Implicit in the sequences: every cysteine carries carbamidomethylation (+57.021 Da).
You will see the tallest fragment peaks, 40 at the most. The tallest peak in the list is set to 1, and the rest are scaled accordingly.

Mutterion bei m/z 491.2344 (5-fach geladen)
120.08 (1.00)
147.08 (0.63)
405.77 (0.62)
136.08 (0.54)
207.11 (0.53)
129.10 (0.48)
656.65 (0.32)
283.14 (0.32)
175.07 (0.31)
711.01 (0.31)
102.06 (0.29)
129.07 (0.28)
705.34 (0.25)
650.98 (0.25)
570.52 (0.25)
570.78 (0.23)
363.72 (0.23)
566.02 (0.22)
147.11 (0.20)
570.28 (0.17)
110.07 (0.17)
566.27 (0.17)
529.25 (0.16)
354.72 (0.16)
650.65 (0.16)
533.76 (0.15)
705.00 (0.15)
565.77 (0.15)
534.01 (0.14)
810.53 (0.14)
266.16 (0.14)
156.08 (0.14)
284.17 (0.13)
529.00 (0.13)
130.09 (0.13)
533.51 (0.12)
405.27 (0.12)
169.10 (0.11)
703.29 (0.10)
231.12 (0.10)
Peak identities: 102.06 (imm(E)) | 110.07 (imm(H)) | 120.08 (imm(F)) | 129.10 (y1-H2O) | 130.09 (y1-NH3) | 136.08 (imm(Y)) | 147.08 (a2) | 147.11 (y1) | 175.07 (b2) | 266.16 (y2-H2O) | 284.17 (y2) | 363.72 (y5++) | 656.65 (y14+++) | 711.01 (y15+++)
Rank 1: SSFYCCKEHQRQDWKKHK - highly likely
Formula: C106H158N34O30S2
Theoretical neutral mass: 2451.1325 Da
Precursor error: +1.3 ppm
Bond coverage: 6 of 17
Protein match: Egl nine homolog 1 (EGLN1, Q9GZT9)
Taxon: Homo sapiens
Measured neutral mass: 2451.136 Da
Residues the ladder does not order: C5-D13, W14-K16

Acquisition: This one is from Homo sapiens. The protease here was trypsin. Frag. method: HCD.